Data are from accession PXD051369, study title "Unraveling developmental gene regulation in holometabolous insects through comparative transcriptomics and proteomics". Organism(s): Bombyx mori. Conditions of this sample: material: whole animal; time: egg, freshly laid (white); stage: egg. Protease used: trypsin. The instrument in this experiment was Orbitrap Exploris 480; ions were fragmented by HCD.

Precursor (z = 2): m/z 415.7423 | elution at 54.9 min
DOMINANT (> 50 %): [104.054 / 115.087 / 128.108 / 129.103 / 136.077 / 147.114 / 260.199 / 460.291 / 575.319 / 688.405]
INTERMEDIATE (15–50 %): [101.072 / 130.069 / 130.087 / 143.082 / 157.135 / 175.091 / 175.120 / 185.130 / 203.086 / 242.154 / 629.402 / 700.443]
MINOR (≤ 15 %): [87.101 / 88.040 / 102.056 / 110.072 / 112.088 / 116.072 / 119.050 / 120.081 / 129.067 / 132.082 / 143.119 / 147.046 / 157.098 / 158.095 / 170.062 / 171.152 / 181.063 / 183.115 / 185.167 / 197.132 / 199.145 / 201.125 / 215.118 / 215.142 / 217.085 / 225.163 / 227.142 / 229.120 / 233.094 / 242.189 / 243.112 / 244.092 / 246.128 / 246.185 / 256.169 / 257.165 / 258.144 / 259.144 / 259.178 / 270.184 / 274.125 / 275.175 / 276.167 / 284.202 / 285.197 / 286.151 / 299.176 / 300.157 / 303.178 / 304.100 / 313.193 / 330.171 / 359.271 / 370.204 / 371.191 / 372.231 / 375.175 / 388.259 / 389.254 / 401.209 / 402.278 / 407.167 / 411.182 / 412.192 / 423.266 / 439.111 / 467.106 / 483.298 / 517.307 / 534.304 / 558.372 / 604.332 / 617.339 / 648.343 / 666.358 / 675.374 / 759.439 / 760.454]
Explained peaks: 575.319 y5; 460.291 y4; 115.087 a2; 688.405 y6; 143.082 b2; 175.120 y1; 389.254 y3; 300.157 internal ALD; 259.144 y2-NH3; 276.167 y2; 759.439 y7; 112.088 R-NH3 immonium; 158.095 y1-NH3; 372.231 y3-NH3; 88.040 D immonium; 401.209 internal DALT; 256.169 b3; 371.191 b4
Rank 1: AALDALTR [firm, 99%]
Mods: none
Formula: C35H63N11O12
Theoretical neutral mass: 829.4658 Da
Precursor error: +5.1 ppm
Cleavages seen: 7 of 7
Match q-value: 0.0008
Protein match: Ketoreductase domain-containing protein (A0A8R1WJE0)
Location: 154-161
Organism: Bombyx mori
Measured neutral mass: 829.470 Da
Residues the ladder does not order: none